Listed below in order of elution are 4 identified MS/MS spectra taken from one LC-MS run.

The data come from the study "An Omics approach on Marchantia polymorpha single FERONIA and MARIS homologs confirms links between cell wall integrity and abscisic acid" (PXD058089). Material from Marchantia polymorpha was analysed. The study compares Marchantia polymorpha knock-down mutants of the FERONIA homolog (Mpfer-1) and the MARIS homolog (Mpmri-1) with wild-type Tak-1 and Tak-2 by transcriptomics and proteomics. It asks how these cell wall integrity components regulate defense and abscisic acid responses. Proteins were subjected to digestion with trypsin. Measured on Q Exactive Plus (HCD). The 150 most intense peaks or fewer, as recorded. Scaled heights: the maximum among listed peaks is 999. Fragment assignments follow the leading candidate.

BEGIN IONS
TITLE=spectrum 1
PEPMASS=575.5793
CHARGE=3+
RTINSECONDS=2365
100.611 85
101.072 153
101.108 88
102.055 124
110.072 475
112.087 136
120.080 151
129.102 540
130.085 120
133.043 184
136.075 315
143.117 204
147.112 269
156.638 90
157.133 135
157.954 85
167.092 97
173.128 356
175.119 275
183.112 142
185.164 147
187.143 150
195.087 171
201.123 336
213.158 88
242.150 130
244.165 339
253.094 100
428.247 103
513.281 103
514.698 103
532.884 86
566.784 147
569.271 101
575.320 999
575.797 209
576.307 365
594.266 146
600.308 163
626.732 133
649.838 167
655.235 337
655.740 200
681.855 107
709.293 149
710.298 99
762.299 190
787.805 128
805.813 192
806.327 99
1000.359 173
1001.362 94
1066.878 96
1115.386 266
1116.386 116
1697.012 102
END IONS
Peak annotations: 175.119 = y1 +R; 594.266 = y5; 709.293 = y6 +D; 1000.359 = y8 +MC(cam); 1115.386 = y9 +D; 626.732 = y10++ +H; 655.235 = y11++ +G; 762.299 = y13++ +TI; 805.813 = y14++ +S; 201.123 = b2 +LS; 183.112 = b2-H2O; 173.128 = a2; 110.072 = imm. H; 112.087 = imm. R-NH3; 133.043 = imm. C(cam); 655.740 = y11++ 13C; 710.298 = y6 13C; 1001.362 = y8 13C; 1116.386 = y9 13C
Best match: LSTIGHDMC(cam)DTC(cam)SAR picked at isotope +1
Chance of being right: 0.99
Other candidates: -

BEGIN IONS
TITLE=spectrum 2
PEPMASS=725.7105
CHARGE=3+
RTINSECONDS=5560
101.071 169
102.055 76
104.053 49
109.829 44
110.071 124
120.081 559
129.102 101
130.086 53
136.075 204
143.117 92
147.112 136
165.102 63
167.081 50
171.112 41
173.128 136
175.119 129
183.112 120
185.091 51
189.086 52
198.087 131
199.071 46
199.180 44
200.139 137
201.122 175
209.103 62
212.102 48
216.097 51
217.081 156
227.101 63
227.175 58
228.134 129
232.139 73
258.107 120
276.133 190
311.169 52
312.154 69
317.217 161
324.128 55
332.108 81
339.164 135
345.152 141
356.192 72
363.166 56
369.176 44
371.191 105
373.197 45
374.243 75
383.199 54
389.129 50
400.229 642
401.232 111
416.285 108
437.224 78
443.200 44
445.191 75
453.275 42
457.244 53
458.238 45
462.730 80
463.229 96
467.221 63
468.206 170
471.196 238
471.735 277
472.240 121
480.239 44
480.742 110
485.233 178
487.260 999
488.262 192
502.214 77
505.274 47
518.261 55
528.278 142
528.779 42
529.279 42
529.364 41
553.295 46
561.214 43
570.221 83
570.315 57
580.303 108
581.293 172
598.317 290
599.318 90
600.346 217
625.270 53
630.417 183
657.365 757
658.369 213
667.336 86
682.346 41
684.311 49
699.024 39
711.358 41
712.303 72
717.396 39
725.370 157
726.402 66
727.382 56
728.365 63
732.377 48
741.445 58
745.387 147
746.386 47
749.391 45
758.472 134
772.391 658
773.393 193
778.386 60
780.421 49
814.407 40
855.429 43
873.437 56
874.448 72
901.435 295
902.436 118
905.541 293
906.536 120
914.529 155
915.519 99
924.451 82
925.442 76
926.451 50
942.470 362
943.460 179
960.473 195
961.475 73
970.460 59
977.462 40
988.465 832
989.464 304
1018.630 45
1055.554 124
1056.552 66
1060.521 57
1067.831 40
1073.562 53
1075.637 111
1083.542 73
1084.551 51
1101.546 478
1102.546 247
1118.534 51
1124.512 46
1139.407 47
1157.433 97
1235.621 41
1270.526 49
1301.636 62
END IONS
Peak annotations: 175.119 = y1 +R; 232.139 = y2 +G; 400.229 = y4 +PA; 487.260 = y5 +S; 600.346 = y6 +I; 657.365 = y7 +G; 772.391 = y8 +D; 901.435 = y9 +E; 988.465 = y10 +S; 1101.546 = y11 +L; 228.134 = b2 +QV; 356.192 = b3 +Q; 485.233 = b4 +E; 598.317 = b5 +I; 745.387 = b6 +F; 873.437 = b7 +Q; 960.473 = b8 +S; 1073.562 = b9 +I; 383.199 = y4-NH3; 970.460 = y10-H2O; 1083.542 = y11-H2O; 339.164 = b3-NH3; 467.221 = b4-H2O; 468.206 = b4-NH3; 580.303 = b5-H2O; 581.293 = b5-NH3; 728.365 = b6-NH3; 855.429 = b7-H2O; 942.470 = b8-H2O; 1055.554 = b9-H2O; 101.071 = a1; 200.139 = a2; 725.370 = p+++; 143.117 = int. GI-CO; 167.081 = int. SP-H2O; 171.112 = int. GI; 173.128 = int. SI-CO; 183.112 = int. SI-H2O; 185.091 = int. SP; 189.086 = int. SE-CO; 198.087 = int. QS-H2O; 199.071 = int. SE-H2O; 199.180 = int. IL-CO; 201.122 = int. SI; 216.097 = int. QS; 217.081 = int. SE; 227.175 = int. IL; 258.107 = int. QE; 276.133 = int. FQ; 332.108 = int. SED; 345.152 = int. FQS-H2O; 363.166 = int. FQS; 371.191 = int. QEI; 389.129 = int. SEDG; 445.191 = int. LSED; 518.261 = int. QEIF; 102.055 = imm. E; 120.081 = imm. F; 401.232 = y4 13C; 488.262 = y5 13C; 599.318 = b5 13C; 658.369 = y7 13C; 746.386 = b6 13C; 773.393 = y8 13C; 874.448 = b7 13C; 902.436 = y9 13C; 961.475 = b8 13C; 989.464 = y10 13C; 1056.552 = b9-H2O 13C; 1084.551 = y11-H2O 13C; 1102.546 = y11 13C
Best match: QVQEIFQSILSEDGISPAGR picked at isotope +1
Chance of being right: 0.99
Other candidates: -

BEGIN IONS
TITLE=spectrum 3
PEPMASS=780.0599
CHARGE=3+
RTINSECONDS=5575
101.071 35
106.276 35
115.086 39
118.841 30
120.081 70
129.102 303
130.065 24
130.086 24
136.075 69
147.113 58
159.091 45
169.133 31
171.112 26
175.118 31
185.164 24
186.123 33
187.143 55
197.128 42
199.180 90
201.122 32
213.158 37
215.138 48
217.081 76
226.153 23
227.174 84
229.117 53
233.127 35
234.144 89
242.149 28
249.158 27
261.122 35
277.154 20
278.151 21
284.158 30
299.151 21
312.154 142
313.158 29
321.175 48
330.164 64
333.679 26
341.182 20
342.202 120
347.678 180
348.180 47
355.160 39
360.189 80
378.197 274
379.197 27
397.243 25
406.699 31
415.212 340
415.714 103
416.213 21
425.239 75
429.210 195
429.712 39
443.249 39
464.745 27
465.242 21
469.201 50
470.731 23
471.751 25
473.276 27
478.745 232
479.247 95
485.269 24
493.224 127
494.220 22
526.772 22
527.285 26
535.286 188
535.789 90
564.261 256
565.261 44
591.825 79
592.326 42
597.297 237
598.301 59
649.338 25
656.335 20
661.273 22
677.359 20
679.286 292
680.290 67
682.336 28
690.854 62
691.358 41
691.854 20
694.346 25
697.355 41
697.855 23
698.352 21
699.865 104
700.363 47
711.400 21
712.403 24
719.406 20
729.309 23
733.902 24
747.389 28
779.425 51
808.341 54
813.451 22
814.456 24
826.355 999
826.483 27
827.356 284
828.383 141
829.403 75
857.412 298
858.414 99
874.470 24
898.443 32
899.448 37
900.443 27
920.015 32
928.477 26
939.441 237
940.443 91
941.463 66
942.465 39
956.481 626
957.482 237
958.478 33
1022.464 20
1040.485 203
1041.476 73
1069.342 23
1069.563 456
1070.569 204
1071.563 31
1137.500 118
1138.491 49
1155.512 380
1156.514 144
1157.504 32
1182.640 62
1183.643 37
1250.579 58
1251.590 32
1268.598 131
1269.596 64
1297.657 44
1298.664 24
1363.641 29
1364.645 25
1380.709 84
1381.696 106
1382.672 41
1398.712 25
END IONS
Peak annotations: 147.113 = y1 +K; 234.144 = y2 +S; 321.175 = y3 +S; 378.197 = y4 +G; 493.224 = y5 +D; 564.261 = y6 +A; 679.286 = y7 +D; 826.355 = y8 +F; 939.441 = y9 +I; 1040.485 = y10 +T; 1155.512 = y11 +D; 1268.598 = y12 +L; 226.153 = b2 +KP; 597.297 = b5 +QEN; 299.151 = b5++; 694.346 = b6 +P; 347.678 = b6++; 857.412 = b7 +Y; 429.210 = b7++; 956.481 = b8 +V; 478.745 = b8++; 1069.563 = b9 +L; 535.286 = b9++; 1182.640 = b10 +L; 591.825 = b10++; 649.338 = b11++ +D; 1398.712 = b12 +T; 699.865 = b12++; 129.102 = y1-H2O; 130.086 = y1-NH3; 360.189 = y4-H2O; 661.273 = y7-H2O; 808.341 = y8-H2O; 1137.500 = y11-H2O; 1250.579 = y12-H2O; 682.336 = y13-H2O++; 233.127 = b4-H2O++; 526.772 = b9-NH3++; 1380.709 = b12-H2O; 690.854 = b12-H2O++; 185.164 = int. VL-CO; 187.143 = int. TI-CO; 197.128 = int. TI-H2O; 199.180 = int. LL-CO; 201.122 = int. LD-CO; 213.158 = int. VL; 215.138 = int. TI; 217.081 = int. DT; 227.174 = int. LL; 229.117 = int. LD; 261.122 = int. PY; 312.154 = int. LDT-H2O; 330.164 = int. LDT; 342.202 = int. LLD; 355.160 = int. PQE; 443.249 = int. LLDT; 469.201 = int. PQEN; 473.276 = int. PYVL; 101.071 = imm. Q; 120.081 = imm. F; 136.075 = imm. Y; 313.158 = int. LDT-H2O 13C; 348.180 = b6++ 13C; 379.197 = y4 13C; 429.712 = b7++ 13C; 479.247 = b8++ 13C; 535.789 = b9++ 13C; 565.261 = y6 13C; 592.326 = b10++ 13C; 598.301 = b5 13C; 680.290 = y7 13C; 691.358 = b12-H2O++ 13C; 691.854 = b12-H2O++ 13C2; 700.363 = b12++ 13C; 827.356 = y8 13C; 858.414 = b7 13C; 940.443 = y9 13C; 957.482 = b8 13C; 958.478 = b8 13C2; 1070.569 = b9 13C; 1071.563 = b9 13C2; 1156.514 = y11 13C; 1183.643 = b10 13C; 1251.590 = y12-H2O 13C; 1269.596 = y12 13C
Best match: KPQENPYVLLDTIFDADGSSK picked at isotope +1
Chance of being right: 0.99
Other candidates: -

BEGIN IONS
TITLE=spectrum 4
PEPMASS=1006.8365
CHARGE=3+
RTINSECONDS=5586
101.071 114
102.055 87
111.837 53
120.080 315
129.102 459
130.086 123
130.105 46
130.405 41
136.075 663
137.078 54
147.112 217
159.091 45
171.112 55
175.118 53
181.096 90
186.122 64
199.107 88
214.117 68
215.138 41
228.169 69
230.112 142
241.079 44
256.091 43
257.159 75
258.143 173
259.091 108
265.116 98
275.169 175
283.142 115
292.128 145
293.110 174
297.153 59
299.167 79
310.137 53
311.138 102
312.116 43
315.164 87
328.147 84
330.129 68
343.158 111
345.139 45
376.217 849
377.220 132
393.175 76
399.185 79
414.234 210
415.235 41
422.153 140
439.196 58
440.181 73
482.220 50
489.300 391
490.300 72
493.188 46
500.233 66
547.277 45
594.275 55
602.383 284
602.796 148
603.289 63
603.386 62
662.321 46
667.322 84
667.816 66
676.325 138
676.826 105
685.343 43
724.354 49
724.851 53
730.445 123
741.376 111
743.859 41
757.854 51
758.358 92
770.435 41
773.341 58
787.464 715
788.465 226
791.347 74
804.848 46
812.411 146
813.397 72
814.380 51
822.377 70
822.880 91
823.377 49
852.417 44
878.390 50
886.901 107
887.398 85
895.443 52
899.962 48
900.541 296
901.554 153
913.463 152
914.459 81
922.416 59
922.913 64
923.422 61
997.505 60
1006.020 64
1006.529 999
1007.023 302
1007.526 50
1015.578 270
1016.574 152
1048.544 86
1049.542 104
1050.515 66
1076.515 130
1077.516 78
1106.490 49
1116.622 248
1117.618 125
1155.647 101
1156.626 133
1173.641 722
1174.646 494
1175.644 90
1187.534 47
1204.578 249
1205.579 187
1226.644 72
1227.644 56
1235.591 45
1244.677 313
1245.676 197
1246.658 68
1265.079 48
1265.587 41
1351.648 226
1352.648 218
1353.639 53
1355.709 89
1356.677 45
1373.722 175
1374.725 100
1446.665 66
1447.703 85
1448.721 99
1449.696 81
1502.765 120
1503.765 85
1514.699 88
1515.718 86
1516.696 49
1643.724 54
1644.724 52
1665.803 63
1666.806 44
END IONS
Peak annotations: 147.112 = y1 +K; 275.169 = y2 +Q; 376.217 = y3 +T; 489.300 = y4 +L; 602.383 = y5 +L; 730.445 = y6 +Q; 787.464 = y7 +G; 900.541 = y8 +L; 1015.578 = y9 +D; 1116.622 = y10 +T; 1173.641 = y11 +G; 1244.677 = y12 +A; 1373.722 = y13 +E; 1502.765 = y14 +E; 1665.803 = y15 +Y; 228.169 = b2 +VK; 414.234 = b4 +GE; 741.376 = b7 +PTE; 812.411 = b8 +A; 913.463 = b9 +T; 1076.515 = b10 +Y; 1204.578 = b11 +Q; 602.796 = b11++; 1351.648 = b12 +F; 676.325 = b12++; 1514.699 = b13 +Y; 757.854 = b13++; 822.377 = b14++ +E; 886.901 = b15++ +E; 922.416 = b16++ +A; 129.102 = y1-H2O; 130.086 = y1-NH3; 257.159 = y2-H2O; 258.143 = y2-NH3; 770.435 = y7-NH3; 1156.626 = y11-NH3; 1355.709 = y13-H2O; 1356.677 = y13-NH3; 199.107 = b4-NH3++; 724.354 = b7-NH3; 895.443 = b9-H2O; 1187.534 = b11-NH3; 594.275 = b11-NH3++; 667.322 = b12-H2O++; 667.816 = b12-NH3++; 878.390 = b15-NH3++; 1106.490 = b20-H2O++; 171.112 = int. LG; 186.122 = int. KG; 215.138 = int. LT; 230.112 = int. TQ; 241.079 = int. EE-H2O; 259.091 = int. EE; 265.116 = int. TY; 283.142 = int. FY-CO; 292.128 = int. YQ; 293.110 = int. YE; 297.153 = int. KGE-H2O; 310.137 = int. EPT-H2O; 311.138 = int. FY; 312.116 = int. EEA-H2O; 315.164 = int. KGE; 328.147 = int. EPT; 330.129 = int. EEA; 345.139 = int. AGTD; 393.175 = int. TYQ; 399.185 = int. PTEA; 422.153 = int. YEE; 439.196 = int. YQF; 440.181 = int. FYE; 493.188 = int. YEEA; 500.233 = int. PTEAT; 101.071 = imm. Q; 102.055 = imm. E; 120.080 = imm. F; 136.075 = imm. Y; 130.105 = y1-H2O 13C; 137.078 = imm. Y 13C; 377.220 = y3 13C; 415.235 = b4 13C; 490.300 = y4 13C; 603.386 = y5 13C; 676.826 = b12++ 13C; 758.358 = b13++ 13C; 788.465 = y7 13C; 822.880 = b14++ 13C; 823.377 = b14++ 13C2; 887.398 = b15++ 13C; 914.459 = b9 13C; 922.913 = b16++ 13C; 923.422 = b16++ 13C2; 1016.574 = y9 13C; 1077.516 = b10 13C; 1117.618 = y10 13C; 1174.646 = y11 13C; 1175.644 = y11 13C2; 1205.579 = b11 13C; 1245.676 = y12 13C; 1352.648 = b12 13C; 1374.725 = y13 13C; 1503.765 = y14 13C; 1666.806 = y15 13C
Best match: VKGEPTEATYQFYEEAGTDLGQLLTQK picked at isotope +2
Chance of being right: 0.99
Other candidates: -